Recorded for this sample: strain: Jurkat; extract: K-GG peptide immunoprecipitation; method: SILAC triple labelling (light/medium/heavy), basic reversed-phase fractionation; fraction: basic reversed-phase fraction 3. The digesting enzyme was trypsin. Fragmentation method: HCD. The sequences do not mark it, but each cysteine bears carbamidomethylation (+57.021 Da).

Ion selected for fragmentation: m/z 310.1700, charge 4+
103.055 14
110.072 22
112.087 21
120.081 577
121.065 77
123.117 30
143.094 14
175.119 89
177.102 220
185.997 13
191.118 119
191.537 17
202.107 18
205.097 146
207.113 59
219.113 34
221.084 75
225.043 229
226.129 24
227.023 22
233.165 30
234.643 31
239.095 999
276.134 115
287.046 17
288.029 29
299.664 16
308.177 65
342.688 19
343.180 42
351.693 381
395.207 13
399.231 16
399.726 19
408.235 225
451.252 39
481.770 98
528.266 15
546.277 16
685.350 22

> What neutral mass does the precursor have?
First m/z − 1.00728, then × 4: 1236.651 Da.

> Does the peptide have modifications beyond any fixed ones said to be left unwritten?
No modifications to list.

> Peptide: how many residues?
10 amino acid residues.

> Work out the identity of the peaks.
imm(H) 110.072; imm(R-NH3) 112.087; imm(F) 120.081; y1 175.119; a2 177.102; internal-FA-CO 191.118; b2 205.097; internal-FA 219.113; y3-NH3^2+ 226.129; y3^2+ 234.643; b3 276.134; y4-NH3^2+ 299.664; y4^2+ 308.177; y5-H2O^2+ 342.688; y5-NH3^2+ 343.180; y5^2+ 351.693; y6-H2O^2+ 399.231; y6-NH3^2+ 399.726; y6^2+ 408.235; y3-NH3 451.252; y7^2+ 481.770; internal-SFHR 528.266; y5-NH3 685.350

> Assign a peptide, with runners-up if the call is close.
GFAFISFHRR
Match probability: 0.99

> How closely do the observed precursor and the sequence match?
That is an error of -0.6 ppm, since the calculated m/z is 310.1702.

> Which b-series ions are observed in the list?
b2 and b3.

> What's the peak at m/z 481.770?
m/z 481.770, ion y7^2+, the last 7 residues (FISFHRR), charge 2+.